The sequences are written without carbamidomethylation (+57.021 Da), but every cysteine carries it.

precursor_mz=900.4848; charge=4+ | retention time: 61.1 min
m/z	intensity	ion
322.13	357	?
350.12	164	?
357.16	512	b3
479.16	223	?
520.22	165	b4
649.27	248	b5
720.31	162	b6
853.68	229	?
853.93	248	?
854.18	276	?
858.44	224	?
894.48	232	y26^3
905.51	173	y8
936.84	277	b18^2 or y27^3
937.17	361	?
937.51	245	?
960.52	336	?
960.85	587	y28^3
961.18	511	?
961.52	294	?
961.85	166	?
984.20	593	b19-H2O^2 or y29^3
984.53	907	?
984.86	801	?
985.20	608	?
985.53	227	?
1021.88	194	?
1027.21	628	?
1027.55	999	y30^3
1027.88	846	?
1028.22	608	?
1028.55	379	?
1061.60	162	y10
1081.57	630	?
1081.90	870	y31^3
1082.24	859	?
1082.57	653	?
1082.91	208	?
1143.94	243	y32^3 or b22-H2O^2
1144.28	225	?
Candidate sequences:
- GIWYEAAQNAGIGLKEVAIFTAAYGVFEVARGVK (confidence 90%)
Calculated mass: 3597.8984 Da | Mass error: +3.2 ppm | Cleavages seen: 7 of 33 | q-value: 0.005 | Observed mass: 3597.910 Da | Residues whose order the peaks leave open: G1-W3, A7-Q8, N9-Y24, G25-V26, F27-K34

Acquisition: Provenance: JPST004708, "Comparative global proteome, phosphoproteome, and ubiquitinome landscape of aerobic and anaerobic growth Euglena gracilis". The origin of the sample is Euglena gracilis. The sample: strain: NIES-48; material: cells; treatment: aerobic; medium: nitrogen-free modified Cramer-Myers medium pH 3.5; extract: K-epsilon-GG ubiquitin remnant peptide enrichment; method: timsTOF HT, 60 min gradient, DDA. Protease for the digest: trypsin. Low-resolution MS/MS; allow 0.5 m/z on fragment masses.